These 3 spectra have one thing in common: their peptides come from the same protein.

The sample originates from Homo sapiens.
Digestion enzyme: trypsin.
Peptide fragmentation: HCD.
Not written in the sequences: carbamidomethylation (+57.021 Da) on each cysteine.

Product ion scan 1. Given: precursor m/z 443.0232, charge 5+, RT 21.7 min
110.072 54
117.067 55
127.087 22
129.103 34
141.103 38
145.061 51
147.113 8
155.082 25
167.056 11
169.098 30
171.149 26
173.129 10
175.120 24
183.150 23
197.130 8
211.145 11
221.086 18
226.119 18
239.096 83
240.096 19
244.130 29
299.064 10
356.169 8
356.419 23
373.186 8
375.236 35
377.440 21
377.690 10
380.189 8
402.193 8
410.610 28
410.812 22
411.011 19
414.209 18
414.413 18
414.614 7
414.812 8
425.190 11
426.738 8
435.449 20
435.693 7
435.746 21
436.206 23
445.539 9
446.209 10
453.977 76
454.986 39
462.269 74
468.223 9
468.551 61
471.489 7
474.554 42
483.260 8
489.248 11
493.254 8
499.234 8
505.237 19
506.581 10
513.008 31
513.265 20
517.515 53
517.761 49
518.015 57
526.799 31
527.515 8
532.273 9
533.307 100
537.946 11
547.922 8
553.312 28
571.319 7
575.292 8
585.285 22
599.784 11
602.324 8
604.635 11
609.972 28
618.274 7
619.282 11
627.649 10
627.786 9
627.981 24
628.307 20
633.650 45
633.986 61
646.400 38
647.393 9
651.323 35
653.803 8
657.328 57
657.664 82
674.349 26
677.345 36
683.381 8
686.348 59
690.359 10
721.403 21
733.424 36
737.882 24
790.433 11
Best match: SGPAASEHSHRSHHSLASSLR
How sure: 0.99
Alternatives: nothing close
Identified fragments: imm H = 110.07, a2 = 117.07, b2 = 145.06, y1 = 175.12, internal GPA = 226.12, y3 = 375.24, b12+++ = 402.19, y19^5 = 414.21, y19^5 isotope = 414.41, y19^5 2nd isotope = 414.61, y19^5 3rd isotope = 414.81, y8-H2O++ = 426.74, y8++ = 435.75, y4 = 462.27, y5 = 533.31, y14+++ = 537.95, y16+++ = 609.97, y17+++ = 633.65, y17+++ isotope = 633.99, y18+++ = 657.33, y18+++ isotope = 657.66, y7 = 733.42, y13++ = 737.88

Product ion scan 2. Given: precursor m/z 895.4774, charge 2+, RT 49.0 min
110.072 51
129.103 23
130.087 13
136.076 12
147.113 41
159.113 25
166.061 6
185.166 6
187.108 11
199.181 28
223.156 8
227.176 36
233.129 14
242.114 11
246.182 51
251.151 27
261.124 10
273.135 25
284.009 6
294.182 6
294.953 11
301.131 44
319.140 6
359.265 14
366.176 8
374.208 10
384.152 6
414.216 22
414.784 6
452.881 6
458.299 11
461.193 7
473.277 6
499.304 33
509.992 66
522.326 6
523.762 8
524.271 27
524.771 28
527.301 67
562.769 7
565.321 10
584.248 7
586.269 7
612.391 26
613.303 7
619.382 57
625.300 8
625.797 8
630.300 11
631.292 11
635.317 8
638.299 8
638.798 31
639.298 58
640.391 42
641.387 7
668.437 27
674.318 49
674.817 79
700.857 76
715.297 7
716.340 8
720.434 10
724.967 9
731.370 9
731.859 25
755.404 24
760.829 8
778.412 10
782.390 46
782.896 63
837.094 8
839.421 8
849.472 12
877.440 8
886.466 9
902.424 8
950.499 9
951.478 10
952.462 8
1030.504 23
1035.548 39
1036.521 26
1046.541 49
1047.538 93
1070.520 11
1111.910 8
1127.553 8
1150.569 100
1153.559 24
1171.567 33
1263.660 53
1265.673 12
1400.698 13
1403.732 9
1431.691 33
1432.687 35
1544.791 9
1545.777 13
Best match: IIYHLDGQ[+0.9840]ETPYLVK
How sure: 0.99
Alternatives: nothing close
Identified fragments: imm H = 110.07, y1-H2O = 129.10, y1-NH3 = 130.09, imm Y = 136.08, y1 = 147.11, a2 = 199.18, internal HL-CO = 223.16, b2 = 227.18, internal PY-CO = 233.13, y2 = 246.18, internal HL = 251.15, internal PY = 261.12, internal YH-CO = 273.14, internal YH = 301.13, y3 = 359.27, internal HLD = 366.18, internal PYL = 374.21, internal IYH = 414.22, internal PYLV = 473.28, a4 = 499.30, y4 = 522.33, b4 = 527.30, a5 = 612.39, y5 = 619.38, b11-H2O++ = 625.80, b5 = 640.39, y12++ = 700.86, b12++ = 716.34, y6 = 720.43, b6 = 755.40, y13++ = 782.39, y13++ isotope = 782.90, y7 = 849.47, precursor-H2O++ = 886.47, y9 = 1035.55, b9 = 1070.52, y10 = 1150.57, b10-H2O = 1153.56, b10 = 1171.57, y11 = 1263.66, y12 = 1400.70, b12 = 1431.69, b12 isotope = 1432.69, b13 = 1544.79, y13-H2O = 1545.78

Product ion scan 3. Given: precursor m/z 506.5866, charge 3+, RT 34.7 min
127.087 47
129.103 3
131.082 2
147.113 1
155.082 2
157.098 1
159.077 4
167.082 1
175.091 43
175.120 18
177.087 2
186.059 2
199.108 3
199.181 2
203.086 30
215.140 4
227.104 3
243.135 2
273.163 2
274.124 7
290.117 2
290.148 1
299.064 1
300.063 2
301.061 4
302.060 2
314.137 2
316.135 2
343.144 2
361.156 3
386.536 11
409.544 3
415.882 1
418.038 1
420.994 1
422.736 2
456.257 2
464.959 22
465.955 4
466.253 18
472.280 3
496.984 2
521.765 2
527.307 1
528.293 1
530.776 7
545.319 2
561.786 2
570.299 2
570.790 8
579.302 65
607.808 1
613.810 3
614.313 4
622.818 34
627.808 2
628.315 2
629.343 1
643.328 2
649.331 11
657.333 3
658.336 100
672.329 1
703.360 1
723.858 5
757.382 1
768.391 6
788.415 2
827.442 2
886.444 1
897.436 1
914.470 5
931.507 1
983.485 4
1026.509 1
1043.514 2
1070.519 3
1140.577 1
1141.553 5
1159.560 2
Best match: AMASPESGLEVRDR
How sure: 0.99
Alternatives: nothing close
Identified fragments: internal AS-CO = 131.08, internal AS = 159.08, a2 = 175.09, y1 = 175.12, internal PE-CO = 199.11, b2 = 203.09, internal LE-CO = 215.14, internal PE = 227.10, internal LE = 243.14, y4++ = 273.16, b3 = 274.12, internal MAS = 290.12, y2 = 290.15, internal SPE = 314.14, b4-H2O = 343.14, b4 = 361.16, y7++ = 422.74, y8++ = 466.25, y9-H2O++ = 521.77, y4-H2O = 527.31, y4-NH3 = 528.29, y9++ = 530.78, y4 = 545.32, y10-H2O++ = 570.30, y10-NH3++ = 570.79, y10++ = 579.30, y11-H2O++ = 613.81, y11-H2O++ isotope = 614.31, y11++ = 622.82, y12-H2O++ = 649.33, y5-NH3 = 657.33, y12++ = 658.34, y13++ = 723.86, y7-NH3 = 827.44, y8-NH3 = 914.47, y8 = 931.51, y9-NH3 = 1043.51, y10-NH3 = 1140.58

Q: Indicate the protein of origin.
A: Segment polarity protein dishevelled homolog DVL-3 (DVL3, Q92997).

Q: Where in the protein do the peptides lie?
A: IIYHLDGQETPYLVK (6-20), AMASPESGLEVRDR (418-431), SGPAASEHSHRSHHSLASSLR (625-645).

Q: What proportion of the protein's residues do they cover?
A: The peptides include 50 of the 716 residues of the protein (7%).